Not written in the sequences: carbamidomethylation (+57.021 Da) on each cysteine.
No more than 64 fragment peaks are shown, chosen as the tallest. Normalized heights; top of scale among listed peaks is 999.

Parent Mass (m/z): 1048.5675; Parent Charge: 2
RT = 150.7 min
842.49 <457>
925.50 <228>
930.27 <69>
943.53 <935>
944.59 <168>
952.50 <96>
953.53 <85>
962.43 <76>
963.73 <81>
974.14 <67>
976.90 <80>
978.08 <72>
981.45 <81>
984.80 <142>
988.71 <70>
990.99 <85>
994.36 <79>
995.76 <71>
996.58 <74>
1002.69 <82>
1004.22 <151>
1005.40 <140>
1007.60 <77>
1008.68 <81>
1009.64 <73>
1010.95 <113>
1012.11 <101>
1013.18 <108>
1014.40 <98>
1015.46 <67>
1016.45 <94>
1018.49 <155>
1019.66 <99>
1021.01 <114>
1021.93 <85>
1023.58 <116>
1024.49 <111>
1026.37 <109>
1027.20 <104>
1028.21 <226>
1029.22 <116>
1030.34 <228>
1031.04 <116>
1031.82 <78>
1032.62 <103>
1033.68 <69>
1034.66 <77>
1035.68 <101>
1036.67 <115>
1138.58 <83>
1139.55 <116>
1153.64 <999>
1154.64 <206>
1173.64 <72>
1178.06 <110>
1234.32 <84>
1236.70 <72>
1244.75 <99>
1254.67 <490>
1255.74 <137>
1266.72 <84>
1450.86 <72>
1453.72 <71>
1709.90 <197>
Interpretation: SPVLTFAGGLPDVPVTSAPVTA
Probability correct: 60%
Precursor neutral mass: 2095.120 Da
Ions assigned:
ion	m/z
y9	842.49
b10-H2O	925.50
b10	943.53
b10 13C	944.59
y12	1153.64
y12 13C	1154.64
b13-H2O	1236.70
b13	1254.67
b13 13C	1255.74
y13	1266.72
b15	1450.86
b18	1709.90

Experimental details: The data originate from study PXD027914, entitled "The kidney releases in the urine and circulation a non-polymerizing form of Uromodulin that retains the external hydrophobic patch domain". Sample origin: Homo sapiens. Sample details: method: Orbitrap Fusion Lumos, trypsin digest, CID. Proteins were proteolysed with trypsin. MS/MS fragmentation: CID. Fragments were measured at unit resolution, so match them within 0.5 m/z.